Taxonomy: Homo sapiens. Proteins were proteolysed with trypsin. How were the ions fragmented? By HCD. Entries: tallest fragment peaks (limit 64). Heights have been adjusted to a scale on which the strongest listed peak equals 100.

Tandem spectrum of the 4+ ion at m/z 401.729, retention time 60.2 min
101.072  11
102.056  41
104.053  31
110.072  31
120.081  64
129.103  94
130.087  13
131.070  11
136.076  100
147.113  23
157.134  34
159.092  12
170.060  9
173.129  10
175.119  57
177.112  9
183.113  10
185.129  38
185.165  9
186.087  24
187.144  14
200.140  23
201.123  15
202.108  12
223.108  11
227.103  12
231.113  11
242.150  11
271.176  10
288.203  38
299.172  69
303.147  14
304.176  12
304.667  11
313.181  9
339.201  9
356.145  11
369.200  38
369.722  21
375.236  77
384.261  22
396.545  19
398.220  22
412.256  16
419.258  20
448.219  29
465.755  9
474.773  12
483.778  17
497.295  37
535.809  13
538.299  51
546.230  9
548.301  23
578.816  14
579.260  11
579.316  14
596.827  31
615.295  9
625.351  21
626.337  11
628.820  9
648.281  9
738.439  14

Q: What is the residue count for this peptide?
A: Peptide length = 14 residues.

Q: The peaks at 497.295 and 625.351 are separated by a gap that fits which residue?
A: For a gap of 128.056, the match is glutamine (Q), with residue mass 128.059.

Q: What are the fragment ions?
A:
175.12	y1
369.20	y3
497.30	y4
625.35	y5
313.18	y5++
738.44	y6
369.72	y6++
419.26	y7++
483.78	y8++
548.30	y9++
596.83	y10++
398.22	y10+++
185.13	b2
299.17	b3
412.26	b4
304.67	y5-NH3++
474.77	y8-H2O++
157.13	a2
271.18	a3
384.26	a4
356.15	int. PEE
101.07	imm(Q)
102.06	imm(E)
110.07	imm(H)

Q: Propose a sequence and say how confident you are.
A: LANLPEEVIQKGHR [99%]

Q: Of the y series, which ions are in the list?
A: y1, y3, y4, y5, y6, y7, y8, y9 and y10.

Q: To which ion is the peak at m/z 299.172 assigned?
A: Peak at m/z 299.172, assigned b3: the first 3 residues (LAN), charge 1+.

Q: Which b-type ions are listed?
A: b2, b3 and b4.

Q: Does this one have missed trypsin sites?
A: The sequence shows 1: after K11.